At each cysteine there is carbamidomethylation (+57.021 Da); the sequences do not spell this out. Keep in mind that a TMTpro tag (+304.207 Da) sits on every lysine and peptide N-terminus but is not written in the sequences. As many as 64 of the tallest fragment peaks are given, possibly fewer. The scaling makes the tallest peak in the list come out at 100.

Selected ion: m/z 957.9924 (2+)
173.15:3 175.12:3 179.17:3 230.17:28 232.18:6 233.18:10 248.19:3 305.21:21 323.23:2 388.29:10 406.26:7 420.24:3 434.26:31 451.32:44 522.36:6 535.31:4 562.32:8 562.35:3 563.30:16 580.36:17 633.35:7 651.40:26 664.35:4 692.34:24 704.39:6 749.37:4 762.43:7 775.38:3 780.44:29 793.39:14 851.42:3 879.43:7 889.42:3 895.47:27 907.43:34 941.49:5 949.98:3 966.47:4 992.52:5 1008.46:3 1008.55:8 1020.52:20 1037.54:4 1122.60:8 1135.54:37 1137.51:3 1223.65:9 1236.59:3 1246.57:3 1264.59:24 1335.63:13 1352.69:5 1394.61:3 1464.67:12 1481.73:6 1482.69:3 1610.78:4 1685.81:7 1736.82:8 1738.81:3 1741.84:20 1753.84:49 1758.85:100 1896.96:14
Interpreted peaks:
| m/z | ion |
|---|---|
| 451.32 | y1 +K |
| 580.36 | y2 +E |
| 651.40 | y3 +A |
| 780.44 | y4 +E |
| 895.47 | y5 +D |
| 1008.55 | y6 +I |
| 1122.60 | y7 +N |
| 1223.65 | y8 +T |
| 1352.69 | y9 +E |
| 1481.73 | y10 +E |
| 434.26 | b1 +E |
| 563.30 | b2 +E |
| 692.34 | b3 +E |
| 793.39 | b4 +T |
| 907.43 | b5 +N |
| 1020.52 | b6 +I |
| 1135.54 | b7 +D |
| 1264.59 | b8 +E |
| 1335.63 | b9 +A |
| 1464.67 | b10 +E |
| 562.35 | y2-H2O |
| 762.43 | y4-H2O |
| 775.38 | b4-H2O |
| 889.42 | b5-H2O |
| 1246.57 | b8-H2O |
| 406.26 | a1 |
| 535.31 | a2 |
| 664.35 | a3 |
| 879.43 | a5 |
| 992.52 | a6 |
| 1236.59 | a8 |
| 305.21 | tag ion |
Call: EEETNIDEAEK 0.99
Modified residues: only the fixed ones
Elemental formula: C68[13C]14H133N15[15N]4O32
Calculated monoisotopic mass: 1913.9715 Da
Mass error: -0.7 ppm
Intensity explained: 58%
Backbone bonds with an ion: 10 of 10
Source protein: Monocarboxylate transporter 1 (SLC16A1, A0A9F2QXL6)
Protein positions: 463-473
Taxon: Python bivittatus

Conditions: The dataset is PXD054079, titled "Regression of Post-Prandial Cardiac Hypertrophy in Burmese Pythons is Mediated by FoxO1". Species of origin: Python bivittatus. Sample conditions: material: heart ventricle tissue; mixed: pooled feeding timepoints (TMT multiplex). Enzyme used for proteolysis: trypsin. Instrument: Q Exactive HF-X. Charge deconvolution was applied to those fragments whose charge was readable.